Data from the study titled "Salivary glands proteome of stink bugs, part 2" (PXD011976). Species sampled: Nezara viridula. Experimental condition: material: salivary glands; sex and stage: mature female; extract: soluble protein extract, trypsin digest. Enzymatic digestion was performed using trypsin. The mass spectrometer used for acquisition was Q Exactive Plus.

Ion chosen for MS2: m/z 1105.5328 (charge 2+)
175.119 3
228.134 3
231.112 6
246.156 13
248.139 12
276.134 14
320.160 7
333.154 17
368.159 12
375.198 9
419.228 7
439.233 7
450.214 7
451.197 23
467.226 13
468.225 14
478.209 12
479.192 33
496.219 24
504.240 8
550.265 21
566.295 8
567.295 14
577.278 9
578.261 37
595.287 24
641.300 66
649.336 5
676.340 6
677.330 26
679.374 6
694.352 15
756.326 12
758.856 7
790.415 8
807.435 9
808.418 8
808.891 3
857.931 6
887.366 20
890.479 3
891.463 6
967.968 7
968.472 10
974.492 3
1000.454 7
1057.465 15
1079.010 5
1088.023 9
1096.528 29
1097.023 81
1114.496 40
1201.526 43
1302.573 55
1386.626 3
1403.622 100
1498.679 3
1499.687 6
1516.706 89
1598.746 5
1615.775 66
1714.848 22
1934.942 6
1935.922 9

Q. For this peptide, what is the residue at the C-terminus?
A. Arginine, written R.

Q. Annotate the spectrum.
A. 175.119 [y1 +R] | 246.156 [y2 +A] | 375.198 [y3 +E] | 504.240 [y4 +E] | 641.300 [y5 +H] | 756.326 [y6 +D] | 887.366 [y7 +M] | 1000.454 [y8 +I] | 1057.465 [y9 +G] | 1114.496 [y10 +G] | 1201.526 [y11 +S] | 1302.573 [y12 +T] | 1403.622 [y13 +T] | 1516.706 [y14 +L] | 758.856 [y14^2+] | 1615.775 [y15 +V] | 1714.848 [y16 +V] | 857.931 [y16^2+] | 1934.942 [y18 +GY] | 967.968 [y18^2+] | 276.134 [b2 +QF] | 333.154 [b3 +G] | 496.219 [b4 +Y] | 595.287 [b5 +V] | 694.352 [b6 +V] | 807.435 [b7 +L] | 1499.687 [y14-17] | 1598.746 [y15-17] | 478.209 [b4-18] | 479.192 [b4-17] | 577.278 [b5-18] | 578.261 [b5-17] | 676.340 [b6-18] | 677.330 [b6-17] | 790.415 [b7-17] | 890.479 [b8-18] | 891.463 [b8-17] | 248.139 [a2] | 468.225 [a4] | 567.295 [a5] | 1096.528 [precursor-18^2+] | 1097.023 [precursor-17^2+] | 228.134 [GGI internal] | 320.160 [GYV internal] | 368.159 [FGY internal] | 419.228 [GYVV internal] | 467.226 [FGYV internal] | 968.472 [y18^2+ isotope]

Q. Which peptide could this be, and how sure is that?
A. QFGYVVLTTSGGIMDHEEAR
Probability: 0.99

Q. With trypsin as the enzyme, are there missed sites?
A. No, none.

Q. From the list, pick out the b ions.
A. b2, b3, b4, b5, b6 and b7.

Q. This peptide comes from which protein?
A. 40S ribosomal protein S15a (NEZAVI_LOCUS12258, A0A9P0HLJ4), residues 98 to 117.